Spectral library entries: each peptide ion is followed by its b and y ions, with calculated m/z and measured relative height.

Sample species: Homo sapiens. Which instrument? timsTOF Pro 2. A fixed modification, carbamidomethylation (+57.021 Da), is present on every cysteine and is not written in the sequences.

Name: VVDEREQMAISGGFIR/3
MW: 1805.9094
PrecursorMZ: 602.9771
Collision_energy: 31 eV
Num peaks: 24
314.17 123 b3
428.71 241 b7^2
435.27 94 y3
492.29 313 y4
494.23 105 b8^2
529.75 267 b9^2
549.31 559 y5
599.31 178 b5
629.81 173 b11^2
636.35 999 y6
658.32 46 b12^2
682.86 97 y12^2
728.36 55 b6
747.38 136 y13^2
749.43 454 y7
804.89 887 y14^2
820.47 458 y8
854.43 407 y15^2
856.42 162 b7
951.51 24 y9
987.46 215 b8
1058.49 173 b9
1079.57 18 y10
1171.58 171 b10

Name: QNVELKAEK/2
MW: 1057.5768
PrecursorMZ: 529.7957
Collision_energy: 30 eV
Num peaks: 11
243.11 603 b2
276.16 643 y2
342.18 851 b3
347.19 415 y3
475.29 643 y4
584.30 465 b5
588.37 831 y5
717.41 999 y6
816.48 811 y7
912.48 534 b8
930.53 218 y8

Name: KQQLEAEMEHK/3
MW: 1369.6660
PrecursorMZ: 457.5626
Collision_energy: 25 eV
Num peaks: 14
284.17 789 y2
385.22 888 b3
413.21 715 y3
498.30 900 b4
544.25 456 y4
544.26 962 b9^2
612.79 999 b10^2
621.79 950 y10^2
627.35 444 b5
673.30 419 y5
698.38 321 b6
744.33 679 y6
827.43 296 b7
873.38 395 y7

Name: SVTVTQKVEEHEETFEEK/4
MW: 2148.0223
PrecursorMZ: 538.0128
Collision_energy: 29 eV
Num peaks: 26
276.16 293 y2
288.16 396 b3
327.16 626 y5^2
387.22 777 b4
405.20 516 y3
422.25 872 b8^2
524.73 721 y8^2
552.27 270 y4
589.25 642 y9^2
616.33 452 b6
653.31 349 y5
653.78 436 y10^2
684.34 563 b12^2
703.31 793 y11^2
767.36 729 y12^2
782.36 928 y6
831.39 999 y13^2
872.92 373 b15^2
881.91 943 y14^2
911.40 579 y7
931.44 396 y15^2
1048.46 317 y8
1101.58 452 b10
1177.50 484 y9
1306.54 95 y10
1405.61 373 y11

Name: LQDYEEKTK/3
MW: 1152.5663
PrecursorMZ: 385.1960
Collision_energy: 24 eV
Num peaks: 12
242.15 228 b2
357.18 299 b3
376.26 261 y3
399.21 337 y6^2
456.72 635 y7^2
505.30 869 y4
520.24 293 b4
520.75 282 y8^2
634.34 999 y5
649.28 261 b5
797.40 554 y6
912.43 315 y7

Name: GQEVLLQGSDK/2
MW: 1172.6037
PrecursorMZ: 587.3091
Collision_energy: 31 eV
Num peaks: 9
315.13 682 b3
406.19 999 y4
414.20 250 b4
527.28 874 b5
534.25 259 y5
647.34 500 y6
760.42 720 y7
859.49 567 y8
988.53 547 y9

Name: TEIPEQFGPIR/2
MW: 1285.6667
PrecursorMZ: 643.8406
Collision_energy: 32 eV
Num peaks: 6
344.18 749 b3
717.40 999 y6
846.45 367 y7
943.50 984 y8
999.48 661 b9
1056.58 661 y9

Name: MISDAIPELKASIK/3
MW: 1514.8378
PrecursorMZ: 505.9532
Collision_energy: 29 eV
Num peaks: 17
245.13 319 b2
260.20 391 y2
418.27 391 y4
443.27 505 y8^2
447.19 66 b4
518.23 205 b5
546.36 650 y5
585.32 319 b11^2
636.36 343 y12^2
659.45 632 y6
692.91 397 y13^2
728.36 60 b7
788.49 283 y7
885.54 999 y8
998.62 644 y9
1069.66 217 y10
1184.69 265 y11